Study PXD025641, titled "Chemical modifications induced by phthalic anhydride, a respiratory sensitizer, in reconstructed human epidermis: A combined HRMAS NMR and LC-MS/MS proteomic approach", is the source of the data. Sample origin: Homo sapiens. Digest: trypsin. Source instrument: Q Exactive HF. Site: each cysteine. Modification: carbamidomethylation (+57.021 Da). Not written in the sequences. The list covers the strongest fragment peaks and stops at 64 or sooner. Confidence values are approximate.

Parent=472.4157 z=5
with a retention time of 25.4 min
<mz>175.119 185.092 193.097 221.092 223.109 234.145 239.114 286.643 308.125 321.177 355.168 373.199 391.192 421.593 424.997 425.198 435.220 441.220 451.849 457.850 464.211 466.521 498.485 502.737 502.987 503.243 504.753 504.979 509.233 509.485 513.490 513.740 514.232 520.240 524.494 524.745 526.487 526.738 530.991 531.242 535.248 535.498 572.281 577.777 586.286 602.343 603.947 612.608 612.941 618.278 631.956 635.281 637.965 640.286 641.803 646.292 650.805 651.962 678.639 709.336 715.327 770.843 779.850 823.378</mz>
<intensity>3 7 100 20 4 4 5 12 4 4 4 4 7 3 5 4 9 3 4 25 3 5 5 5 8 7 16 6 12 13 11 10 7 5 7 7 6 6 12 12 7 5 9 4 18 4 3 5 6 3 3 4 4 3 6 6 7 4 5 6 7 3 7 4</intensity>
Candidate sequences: {"GYSPTHR[Deamidated]EEEYGKNHHNSSK": 0.90}
Modified residues: citrullination on R7 | Precursor error: +0.0 ppm | From protein: Filaggrin (FLG, P20930) | Organism: Homo sapiens | Observed mass: 2357.042 Da | Order not fixed by the main ion series: G1-Y2, H6-R7, G12-K13, S19-K20
Ions assigned: 234.15 -> y2, 321.18 -> y3, 435.22 -> y4, 572.28 -> y5, 286.64 -> y5^2, 709.34 -> y6, 355.17 -> y6^2, 823.38 -> y7, 504.75 -> y9^2, 586.29 -> y10^2, 391.19 -> y10^3, 650.81 -> y11^2, 715.33 -> y12^2, 779.85 -> y13^2, 520.24 -> y13^3, 618.28 -> y15^3, 651.96 -> y16^3, 221.09 -> b2, 308.13 -> b3, 577.78 -> y10-17^2, 641.80 -> y11-18^2, 770.84 -> y13-18^2, 193.10 -> a2, 185.09 -> int. SP, 239.11 -> int. TH